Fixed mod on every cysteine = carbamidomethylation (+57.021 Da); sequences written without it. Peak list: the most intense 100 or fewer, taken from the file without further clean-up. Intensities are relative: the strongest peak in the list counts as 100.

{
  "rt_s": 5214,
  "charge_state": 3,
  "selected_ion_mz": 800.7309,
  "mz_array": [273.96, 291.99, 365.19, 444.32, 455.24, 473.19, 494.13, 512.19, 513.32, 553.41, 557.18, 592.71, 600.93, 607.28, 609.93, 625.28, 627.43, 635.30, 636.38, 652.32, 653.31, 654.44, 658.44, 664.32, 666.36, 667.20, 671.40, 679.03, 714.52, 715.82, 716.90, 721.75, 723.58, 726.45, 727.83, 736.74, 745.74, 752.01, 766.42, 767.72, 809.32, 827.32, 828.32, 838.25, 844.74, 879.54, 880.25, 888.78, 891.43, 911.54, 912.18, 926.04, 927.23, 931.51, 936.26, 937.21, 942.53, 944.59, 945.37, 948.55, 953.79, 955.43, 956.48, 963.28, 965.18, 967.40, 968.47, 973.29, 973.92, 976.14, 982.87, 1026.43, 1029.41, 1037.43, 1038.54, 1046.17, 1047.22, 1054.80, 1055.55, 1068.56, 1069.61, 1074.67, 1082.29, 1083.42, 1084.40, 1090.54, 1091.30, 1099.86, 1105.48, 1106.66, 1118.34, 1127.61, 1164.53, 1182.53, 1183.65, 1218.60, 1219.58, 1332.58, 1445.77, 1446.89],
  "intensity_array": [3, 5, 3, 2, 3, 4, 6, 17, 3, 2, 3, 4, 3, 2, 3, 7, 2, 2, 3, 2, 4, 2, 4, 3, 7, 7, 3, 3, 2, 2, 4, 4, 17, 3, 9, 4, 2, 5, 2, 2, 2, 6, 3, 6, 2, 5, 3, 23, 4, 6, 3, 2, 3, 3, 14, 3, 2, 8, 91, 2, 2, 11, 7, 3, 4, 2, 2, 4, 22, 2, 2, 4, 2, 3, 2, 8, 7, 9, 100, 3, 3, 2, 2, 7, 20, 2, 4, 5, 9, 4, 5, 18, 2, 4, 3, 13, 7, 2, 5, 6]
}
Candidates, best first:
* AMSCTDKPTLINLKTTIGYGSE: 99%
Calculated mass: 2399.1712 Da
Error: -0.2 ppm
Share of listed intensity explained: 47%
Cleavages seen: 13 of 21
Species: Schizosaccharomyces pombe
Observed mass: 2399.171 Da
Residues whose order the peaks leave open: A1-C4, T5-D6, K7-P8, T9-L10, G20-E22
Identified fragments: 455.24 is y4; 512.19 is y5; 625.28 is y6; 726.45 is y7; 827.32 is y8; 955.43 is y9; 1068.56 is y10; 1182.53 is y11; 976.14 is y18²⁺; 666.36 is b6; 891.43 is b8; 1105.48 is b10; 1218.60 is b11; 609.93 is b11²⁺; 1332.58 is b12; 1445.77 is b13; 723.58 is b13²⁺; 888.78 is b16²⁺; 945.37 is b17²⁺; 973.92 is b18²⁺; 1054.80 is b19²⁺; 494.13 is y5-H2O; 809.32 is y8-H2O; 936.26 is b17-H2O²⁺; 1046.17 is b19-H2O²⁺; 513.32 is y5 M+1; 828.32 is y8 M+1; 956.48 is y9 M+1; 1106.66 is b10 M+1; 1183.65 is y11 M+1; 1219.58 is b11 M+1

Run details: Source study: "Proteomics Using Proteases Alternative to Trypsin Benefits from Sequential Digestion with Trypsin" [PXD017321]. The analysed material came from Schizosaccharomyces pombe OY26. Sample details: strain: oy26; material: whole cell lysate; extract: in-gel digest with GluC. The proteins underwent Glu-C digestion. Tandem mass spectra were obtained on LTQ Orbitrap Elite by means of CID fragmentation. Low-resolution MS/MS; allow 0.5 m/z on fragment masses.